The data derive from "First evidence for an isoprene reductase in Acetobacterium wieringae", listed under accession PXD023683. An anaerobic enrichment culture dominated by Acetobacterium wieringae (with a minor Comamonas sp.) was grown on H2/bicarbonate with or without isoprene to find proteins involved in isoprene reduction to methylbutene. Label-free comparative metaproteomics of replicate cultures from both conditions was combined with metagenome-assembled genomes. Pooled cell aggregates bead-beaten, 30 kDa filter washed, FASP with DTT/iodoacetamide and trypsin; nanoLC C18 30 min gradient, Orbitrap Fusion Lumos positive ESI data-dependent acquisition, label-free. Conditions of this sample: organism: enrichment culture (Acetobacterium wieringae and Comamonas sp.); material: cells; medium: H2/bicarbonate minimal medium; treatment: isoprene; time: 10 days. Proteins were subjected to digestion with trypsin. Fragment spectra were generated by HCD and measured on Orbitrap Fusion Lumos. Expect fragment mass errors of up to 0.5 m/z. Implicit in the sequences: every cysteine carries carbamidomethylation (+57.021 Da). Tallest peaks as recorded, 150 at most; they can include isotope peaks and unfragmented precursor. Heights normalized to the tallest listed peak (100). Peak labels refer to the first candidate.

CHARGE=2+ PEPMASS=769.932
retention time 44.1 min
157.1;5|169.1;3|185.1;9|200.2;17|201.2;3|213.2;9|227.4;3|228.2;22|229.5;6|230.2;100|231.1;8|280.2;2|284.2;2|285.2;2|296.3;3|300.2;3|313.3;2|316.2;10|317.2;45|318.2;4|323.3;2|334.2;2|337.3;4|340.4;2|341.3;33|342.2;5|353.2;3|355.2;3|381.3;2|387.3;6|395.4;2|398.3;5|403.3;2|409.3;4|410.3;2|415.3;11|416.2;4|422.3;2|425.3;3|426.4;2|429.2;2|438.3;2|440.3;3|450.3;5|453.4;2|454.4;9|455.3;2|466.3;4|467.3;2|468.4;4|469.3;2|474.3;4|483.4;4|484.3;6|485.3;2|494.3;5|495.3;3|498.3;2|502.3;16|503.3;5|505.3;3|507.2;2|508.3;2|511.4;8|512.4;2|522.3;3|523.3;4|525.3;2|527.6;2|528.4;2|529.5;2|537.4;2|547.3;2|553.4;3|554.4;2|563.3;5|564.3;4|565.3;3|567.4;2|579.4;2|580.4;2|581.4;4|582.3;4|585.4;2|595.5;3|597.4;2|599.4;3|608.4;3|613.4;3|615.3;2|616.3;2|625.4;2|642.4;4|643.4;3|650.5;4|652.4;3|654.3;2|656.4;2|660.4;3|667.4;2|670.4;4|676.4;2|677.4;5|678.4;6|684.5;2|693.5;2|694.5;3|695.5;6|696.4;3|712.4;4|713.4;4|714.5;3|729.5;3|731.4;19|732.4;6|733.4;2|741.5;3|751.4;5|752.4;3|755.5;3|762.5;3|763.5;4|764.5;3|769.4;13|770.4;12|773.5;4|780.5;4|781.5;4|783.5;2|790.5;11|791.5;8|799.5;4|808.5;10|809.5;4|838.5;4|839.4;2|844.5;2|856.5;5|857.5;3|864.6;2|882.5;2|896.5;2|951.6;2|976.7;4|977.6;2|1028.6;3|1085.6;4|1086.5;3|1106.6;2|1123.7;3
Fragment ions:
ion	m/z
a2	200.2
y2-NH3	213.2
b2	228.2
y2	230.2
y3-NH3	300.2
a3	313.3
y3	317.2
b3	341.3
y4-H2O	398.3
b4	454.4
b4 M+1	455.3
a5	483.4
b5	511.4
b5 M+1	512.4
y5	563.3
b6	608.4
b7-H2O	677.4
b7-NH3	678.4
b7	695.5
b7 M+1	696.4
y7	731.4
y7 M+1	732.4
b8-H2O	790.5
b8	808.5
b8 M+1	809.5
b10	976.7
b10 M+1	977.6
y10	1028.6
y11	1085.6
y11 M+1	1086.5
b11-NH3	1106.6
b11	1123.7
Leading candidate: NILLGPSLPAFVSPN
Est. probability: 99%
Competing matches: nothing close
Chemical formula: C72H115N17O20
Intensity explained: 47%
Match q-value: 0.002
Peptide ends: one end was not made by the enzyme
Stretches of unproven order: N1-I2, P9-A10, P14-N15